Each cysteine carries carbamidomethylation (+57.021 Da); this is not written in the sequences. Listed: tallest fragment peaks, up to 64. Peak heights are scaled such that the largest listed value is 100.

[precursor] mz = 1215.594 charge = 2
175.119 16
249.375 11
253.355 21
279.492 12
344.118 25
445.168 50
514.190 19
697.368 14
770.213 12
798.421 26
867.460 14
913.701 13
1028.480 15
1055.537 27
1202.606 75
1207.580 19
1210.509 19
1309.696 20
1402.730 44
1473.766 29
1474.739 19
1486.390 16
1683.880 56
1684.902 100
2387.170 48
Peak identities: 175.119 y1, 344.118 b3, 445.168 b4, 514.190 b5-H2O, 697.368 y6, 798.421 y7, 1028.480 b10, 1055.537 y9, 1202.606 y10, 1402.730 y12, 1473.766 y13, 1683.880 y15
Matches:
- (carb)-GNETSTNPIASIFAWTQGLSHR 40%
- anything else 60%

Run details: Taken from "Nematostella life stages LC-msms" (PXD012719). Sampled organism(s): Nematostella vectensis. Digested with trypsin. Recorded on Q Exactive. Fragment m/z values are singly charged equivalents where a charge could be assigned, and as recorded otherwise.